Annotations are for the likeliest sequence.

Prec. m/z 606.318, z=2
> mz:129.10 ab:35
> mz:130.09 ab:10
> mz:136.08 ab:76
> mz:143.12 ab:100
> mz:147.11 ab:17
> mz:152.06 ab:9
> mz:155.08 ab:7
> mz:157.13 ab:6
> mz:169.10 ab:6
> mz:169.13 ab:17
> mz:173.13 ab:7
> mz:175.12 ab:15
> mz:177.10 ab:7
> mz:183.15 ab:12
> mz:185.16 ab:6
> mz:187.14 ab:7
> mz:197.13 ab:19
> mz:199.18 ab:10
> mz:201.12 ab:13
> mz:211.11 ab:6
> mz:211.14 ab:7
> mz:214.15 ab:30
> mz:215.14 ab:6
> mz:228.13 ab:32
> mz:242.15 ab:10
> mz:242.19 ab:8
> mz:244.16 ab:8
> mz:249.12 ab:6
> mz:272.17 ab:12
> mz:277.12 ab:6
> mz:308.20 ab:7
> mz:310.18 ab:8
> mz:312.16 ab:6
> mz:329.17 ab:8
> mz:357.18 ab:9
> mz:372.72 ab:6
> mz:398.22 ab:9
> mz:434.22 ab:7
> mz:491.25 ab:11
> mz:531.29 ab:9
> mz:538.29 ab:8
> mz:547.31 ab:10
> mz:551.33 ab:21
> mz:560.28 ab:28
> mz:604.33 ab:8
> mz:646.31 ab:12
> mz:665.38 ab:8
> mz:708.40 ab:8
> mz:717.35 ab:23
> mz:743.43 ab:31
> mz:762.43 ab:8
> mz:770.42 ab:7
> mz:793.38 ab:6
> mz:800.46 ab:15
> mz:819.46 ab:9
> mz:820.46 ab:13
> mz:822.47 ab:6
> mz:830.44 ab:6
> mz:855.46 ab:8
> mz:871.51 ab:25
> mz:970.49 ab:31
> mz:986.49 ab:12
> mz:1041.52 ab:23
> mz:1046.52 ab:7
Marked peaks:
- 147.11: y1 +K
- 310.18: y2 +Y
- 538.29: y4 +DL
- 708.40: y6 +AV
- 855.46: y7 +F
- 970.49: y8 +D
- 1041.52: y9 +A
- 242.15: b2 +[Carbamidomethyl]-IA
- 357.18: b3 +D
- 129.10: y1-H2O
- 130.09: y1-NH3
- 143.12: a1
- 214.15: a2
- 491.25: int. VDLY
- 136.08: Y immonium
Candidate: [Carbamidomethyl]-IADFAVDLYK
Estimated probability: 85%
Modified residues: carbamidomethylation on the N-terminus
Monoisotopic mass: 1210.6234 Da
Explained intensity: 42%
Protein: Serpin I2 (Serpini2, Q9JK88)
Organism: Mus musculus
Order not shown by the fragments: A5-V6, D7-L8

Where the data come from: The specimen is from Mus musculus. The sample: strain: NOD; material: pancreatic islets. The proteins underwent trypsin digestion. The spectra were recorded on timsTOF. These are deconvoluted peaks, so an ion of higher charge, the precursor included, can appear at its 1+ m/z.